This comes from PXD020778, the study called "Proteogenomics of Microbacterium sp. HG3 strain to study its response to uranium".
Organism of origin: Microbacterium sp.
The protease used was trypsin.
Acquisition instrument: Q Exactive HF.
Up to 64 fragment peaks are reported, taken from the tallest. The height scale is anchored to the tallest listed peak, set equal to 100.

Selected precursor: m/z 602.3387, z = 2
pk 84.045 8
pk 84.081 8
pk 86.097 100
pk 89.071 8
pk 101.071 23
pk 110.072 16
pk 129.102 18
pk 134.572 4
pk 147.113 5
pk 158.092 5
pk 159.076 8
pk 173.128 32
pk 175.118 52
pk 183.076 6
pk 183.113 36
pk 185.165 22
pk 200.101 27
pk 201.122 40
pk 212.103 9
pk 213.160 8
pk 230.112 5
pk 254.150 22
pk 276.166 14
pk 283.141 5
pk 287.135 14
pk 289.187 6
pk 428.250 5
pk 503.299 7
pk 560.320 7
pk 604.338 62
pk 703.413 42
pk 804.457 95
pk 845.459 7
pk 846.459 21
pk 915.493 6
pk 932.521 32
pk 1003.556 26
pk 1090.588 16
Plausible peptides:
1. LSAQTVTNITR: very strong
Mods: none
Molecular formula: C50H90N16O18
Calculated mass: 1202.6619 Da
Precursor error: +0.8 ppm
Explained intensity: 83%
Bond coverage: 9 of 10
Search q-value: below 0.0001
Neutral mass: 1202.663 Da
Peak identities: 86.097 = immonium L/I; 804.457 = y7+; 604.338 = y5+; 175.118 = y1+; 703.413 = y6+; 201.122 = b2+; 183.113 = b2-H2O+; 173.128 = a2+; 932.521 = y8+; 200.101 = internal-AQ; 1003.556 = y9+; 101.071 = immonium Q; 254.150 = b3-H2O+; 1090.588 = y10+; 276.166 = y2+; 287.135 = internal-SAQ; 212.103 = internal-QT-H2O; 159.076 = internal-SA; 84.045 = immonium Q-NH3; 503.299 = y4+; 915.493 = y8-NH3+; 158.092 = y1-NH3+; 428.250 = internal-VTNI; 230.112 = internal-QT